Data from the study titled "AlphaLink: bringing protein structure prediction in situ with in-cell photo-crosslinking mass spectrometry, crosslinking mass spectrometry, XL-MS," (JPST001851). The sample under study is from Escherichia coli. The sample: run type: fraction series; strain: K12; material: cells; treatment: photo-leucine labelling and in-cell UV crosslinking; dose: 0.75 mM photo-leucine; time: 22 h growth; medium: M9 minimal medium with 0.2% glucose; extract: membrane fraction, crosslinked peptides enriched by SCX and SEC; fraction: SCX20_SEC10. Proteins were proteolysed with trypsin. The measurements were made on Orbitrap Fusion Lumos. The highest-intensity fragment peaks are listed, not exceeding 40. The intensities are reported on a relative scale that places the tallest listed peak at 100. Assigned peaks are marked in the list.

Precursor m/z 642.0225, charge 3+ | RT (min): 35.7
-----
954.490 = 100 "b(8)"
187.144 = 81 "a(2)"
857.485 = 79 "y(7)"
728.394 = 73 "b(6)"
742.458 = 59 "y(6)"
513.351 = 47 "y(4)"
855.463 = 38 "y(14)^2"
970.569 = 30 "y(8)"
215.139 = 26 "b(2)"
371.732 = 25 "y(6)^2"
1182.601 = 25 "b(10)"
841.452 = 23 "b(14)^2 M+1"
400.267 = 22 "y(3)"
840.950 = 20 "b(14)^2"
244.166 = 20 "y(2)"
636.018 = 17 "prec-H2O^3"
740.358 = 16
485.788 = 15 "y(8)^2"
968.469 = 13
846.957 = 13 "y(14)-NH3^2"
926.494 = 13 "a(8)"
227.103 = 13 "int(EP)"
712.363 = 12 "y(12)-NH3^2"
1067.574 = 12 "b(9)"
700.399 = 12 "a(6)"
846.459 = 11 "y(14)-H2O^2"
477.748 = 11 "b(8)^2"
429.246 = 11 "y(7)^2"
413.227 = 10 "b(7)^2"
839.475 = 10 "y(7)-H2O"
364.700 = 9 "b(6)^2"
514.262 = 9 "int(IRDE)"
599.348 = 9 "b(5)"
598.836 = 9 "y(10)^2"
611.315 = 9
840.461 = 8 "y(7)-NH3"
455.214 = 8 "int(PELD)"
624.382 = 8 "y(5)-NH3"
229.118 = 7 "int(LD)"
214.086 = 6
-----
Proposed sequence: TIIRDEPELDTQLRPK
Confidence: 99%
Modifications: none; Chemical formula: C83H142N24O28; Precursor error: +1.6 ppm; Explained intensity: 95%; From protein: Putative inorganic phosphate export protein YjbB (yjbB, Q8X5Z7); Order not shown by the fragments: T1-I2, I3-D5, T11-Q12, P15-K16